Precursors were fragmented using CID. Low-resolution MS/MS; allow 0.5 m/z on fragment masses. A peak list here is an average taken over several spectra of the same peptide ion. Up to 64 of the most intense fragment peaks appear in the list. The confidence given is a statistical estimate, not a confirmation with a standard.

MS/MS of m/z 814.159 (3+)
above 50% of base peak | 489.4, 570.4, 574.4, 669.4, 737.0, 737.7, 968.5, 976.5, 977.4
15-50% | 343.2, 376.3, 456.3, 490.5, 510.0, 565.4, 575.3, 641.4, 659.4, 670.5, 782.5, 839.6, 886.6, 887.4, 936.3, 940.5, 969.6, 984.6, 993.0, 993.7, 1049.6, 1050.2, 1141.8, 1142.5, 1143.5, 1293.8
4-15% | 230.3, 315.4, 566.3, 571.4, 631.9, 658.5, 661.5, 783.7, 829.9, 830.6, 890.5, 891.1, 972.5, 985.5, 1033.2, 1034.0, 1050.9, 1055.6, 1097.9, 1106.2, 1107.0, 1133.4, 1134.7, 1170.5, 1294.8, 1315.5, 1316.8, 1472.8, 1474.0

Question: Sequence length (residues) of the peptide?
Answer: Residue count: 16.

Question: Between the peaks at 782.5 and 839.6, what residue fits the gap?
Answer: The gap is 57.1, which matches glycine (G), residue mass 57.0.

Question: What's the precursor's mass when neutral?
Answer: 2439.455 Da, found by subtracting 1.00728 from the m/z and multiplying the difference by 3.

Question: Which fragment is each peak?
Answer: 976.5 -> b14 2+; 489.4 -> y2; 737.0 -> y9 2+; 574.4 -> y6 2+; 968.5 -> b7; 570.4 -> b3; 669.4 -> b4; 510.0 -> y5 2+; 782.5 -> b5; 1293.8 -> b10; 343.2 -> b1; 886.6 -> y12 2+; 969.6 -> b7 isotope; 1049.6 -> y15 2+; 839.6 -> b6; 376.3 -> y1; 456.3 -> b2; 993.0 -> y14 2+; 490.5 -> y2 isotope; 936.3 -> y13 2+; 670.5 -> b4 isotope; 641.4 -> a4; 1472.8 -> y9; 1033.2 -> b15 2+; 571.4 -> b3 isotope; 661.5 -> y4; 631.9 -> y7 2+; 783.7 -> b5 isotope; 829.9 -> y11 2+; 1294.8 -> b10 isotope; 1474.0 -> y9 isotope; 890.5 -> b12 2+

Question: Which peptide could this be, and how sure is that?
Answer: [TMT6plex]-IINVIGEPIDEK[TMT6plex]GDIK[TMT6plex] (prob. 0.99)

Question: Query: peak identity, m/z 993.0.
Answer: Peak m/z 993.0 -> y14 2+: the last 14 residues (NVIGEPIDEKGDIK), charge 2+.

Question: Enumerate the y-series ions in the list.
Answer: y1, y2, y4, y5, y6, y7, y9, y11, y12, y13, y14 and y15.

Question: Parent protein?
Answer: ATP synthase subunit beta, mitochondrial (ATPB, P19023), residues 166 to 181.